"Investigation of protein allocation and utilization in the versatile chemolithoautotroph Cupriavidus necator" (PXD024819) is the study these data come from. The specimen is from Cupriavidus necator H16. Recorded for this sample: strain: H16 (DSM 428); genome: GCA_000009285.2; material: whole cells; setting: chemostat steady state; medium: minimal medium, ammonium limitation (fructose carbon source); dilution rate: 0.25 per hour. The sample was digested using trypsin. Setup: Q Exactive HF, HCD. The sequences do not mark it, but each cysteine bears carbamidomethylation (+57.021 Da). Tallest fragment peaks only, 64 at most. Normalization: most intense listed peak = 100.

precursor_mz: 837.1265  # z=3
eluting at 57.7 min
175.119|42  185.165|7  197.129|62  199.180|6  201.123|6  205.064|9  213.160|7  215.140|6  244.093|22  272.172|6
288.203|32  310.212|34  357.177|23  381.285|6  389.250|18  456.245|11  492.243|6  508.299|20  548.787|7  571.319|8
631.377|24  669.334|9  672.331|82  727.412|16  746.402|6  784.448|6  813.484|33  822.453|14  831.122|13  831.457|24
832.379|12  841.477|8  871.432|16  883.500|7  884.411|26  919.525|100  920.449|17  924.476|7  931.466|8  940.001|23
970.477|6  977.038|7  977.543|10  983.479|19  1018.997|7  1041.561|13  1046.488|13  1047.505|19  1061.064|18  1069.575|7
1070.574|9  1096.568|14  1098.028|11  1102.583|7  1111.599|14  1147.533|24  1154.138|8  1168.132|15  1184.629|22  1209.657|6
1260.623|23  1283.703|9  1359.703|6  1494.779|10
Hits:
  SALREDPDVILVGELRDLETIR [99%]
Calculated monoisotopic mass: 2508.3548 Da
Mass error: +1.2 ppm
Explained intensity: 63%
Backbone bonds with an ion: 13 of 21
Protein match: Type IV pilus twitching motility protein PilT (pilT, Q0K742)
Residues: 191-212
Protein's organism: Cupriavidus necator
Precursor neutral mass: 2508.358 Da
Order not fixed by the main ion series: S1-R4, P7-D8, V12-E14, L15-R16, L18-E19
Ions assigned:
175.119  y1
185.165  internal-VI-28
197.129  internal-TI-18
213.160  internal-VI
215.140  internal-TI
288.203  y2
389.250  y3
492.243  b9^2
508.299  y8^2
548.787  b10^2
631.377  y5
672.331  b6
746.402  y6
813.484  y14^2
831.122  prec-18^3
831.457  prec-17^3
884.411  b8
919.525  y16^2
940.001  b17^2
977.038  y17^2
977.543  y17^2+i
983.479  b9
1041.561  y18^2
1061.064  b19^2
1096.568  b10
1102.583  b20-18^2
1168.132  b21^2
1184.629  y10-17
1209.657  b11
1283.703  y11-17
1494.779  b14